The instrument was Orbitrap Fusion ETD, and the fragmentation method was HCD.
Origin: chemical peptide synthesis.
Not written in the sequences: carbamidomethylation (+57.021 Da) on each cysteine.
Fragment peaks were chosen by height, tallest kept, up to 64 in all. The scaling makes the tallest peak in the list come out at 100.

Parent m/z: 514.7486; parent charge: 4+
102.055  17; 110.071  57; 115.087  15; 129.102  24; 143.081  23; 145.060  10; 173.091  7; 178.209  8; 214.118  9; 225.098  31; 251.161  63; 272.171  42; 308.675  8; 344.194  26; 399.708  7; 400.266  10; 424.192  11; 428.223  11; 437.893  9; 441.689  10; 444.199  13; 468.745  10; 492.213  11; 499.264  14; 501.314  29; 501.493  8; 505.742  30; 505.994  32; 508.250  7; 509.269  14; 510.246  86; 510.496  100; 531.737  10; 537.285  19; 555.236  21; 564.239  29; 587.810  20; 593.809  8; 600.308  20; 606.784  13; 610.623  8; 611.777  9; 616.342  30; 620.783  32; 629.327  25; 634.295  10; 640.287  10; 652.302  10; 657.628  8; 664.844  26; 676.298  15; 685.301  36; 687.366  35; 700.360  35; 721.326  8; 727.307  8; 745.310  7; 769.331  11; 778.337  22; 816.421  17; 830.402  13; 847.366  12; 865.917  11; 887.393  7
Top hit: STASHSSSHTSGIEADTKPR (confidence 99%)
Modifications: none
Molecular formula: C82H134N28O34
Theoretical neutral mass: 2054.9617 Da
Backbone bonds with an ion: 10 of 19
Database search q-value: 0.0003
Measured neutral mass: 2054.965 Da
Cleavage: one end was not made by the enzyme
What each peak is: imm E at 102.055 | imm H at 110.071 | int. SG at 145.060 | int. TA at 173.091 | int. SH at 225.098 | y4++ at 251.161 | y2 at 272.171 | y5++ at 308.675 | y6++ at 344.194 | y7-H2O++ at 399.708 | y3 at 400.266 | y12+++ at 437.893 | b9++ at 441.689 | b10++ at 492.213 | y4 at 501.314 | prec-H2O++++ at 510.246 | prec-NH3++++ at 510.496 | y10++ at 537.285 | b12-H2O++ at 555.236 | b12++ at 564.239 | y11++ at 587.810 | b13-H2O++ at 611.777 | y5 at 616.342 | b13++ at 620.783 | b14-H2O++ at 676.298 | b14++ at 685.301 | b8-H2O at 727.307 | b8 at 745.310 | b16-H2O++ at 769.331 | b16++ at 778.337 | y7 at 816.421